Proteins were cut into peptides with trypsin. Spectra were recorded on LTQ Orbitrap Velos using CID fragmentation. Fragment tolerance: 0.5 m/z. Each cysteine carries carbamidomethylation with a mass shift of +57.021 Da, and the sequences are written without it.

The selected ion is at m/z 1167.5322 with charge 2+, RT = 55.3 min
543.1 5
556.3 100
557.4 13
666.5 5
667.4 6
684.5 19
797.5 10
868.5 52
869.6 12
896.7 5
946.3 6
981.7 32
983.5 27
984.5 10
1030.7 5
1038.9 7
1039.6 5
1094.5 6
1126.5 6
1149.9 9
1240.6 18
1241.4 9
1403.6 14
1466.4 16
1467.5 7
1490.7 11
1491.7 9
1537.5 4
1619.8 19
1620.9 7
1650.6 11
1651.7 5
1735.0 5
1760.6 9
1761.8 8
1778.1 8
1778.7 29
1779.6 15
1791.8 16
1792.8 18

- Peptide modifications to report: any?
  No, nothing to report.

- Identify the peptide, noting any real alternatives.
  #1 WADAVGDESYAWDALQPHFR: 0.99

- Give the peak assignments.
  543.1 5 b5
556.3 100 y4
557.4 13 y4 13C
666.5 5 ?
667.4 6 y5-NH3
684.5 19 y5
797.5 10 y6
868.5 52 y7
869.6 12 y7 13C
896.7 5 y15++
946.3 6 y16++
981.7 32 y17++
983.5 27 y8
984.5 10 y8 13C
1030.7 5 ?
1038.9 7 y18++
1039.6 5 ?
1094.5 6 b10
1126.5 6 ?
1149.9 9 ?
1240.6 18 y10
1241.4 9 y10 13C
1403.6 14 y11
1466.4 16 ?
1467.5 7 ?
1490.7 11 y12
1491.7 9 y12 13C
1537.5 4 b14
1619.8 19 y13
1620.9 7 y13 13C
1650.6 11 b15
1651.7 5 b15 13C
1735.0 5 y14
1760.6 9 b16-H2O
1761.8 8 b16-H2O 13C
1778.1 8 ?
1778.7 29 b16
1779.6 15 b16 13C
1791.8 16 y15
1792.8 18 y15 13C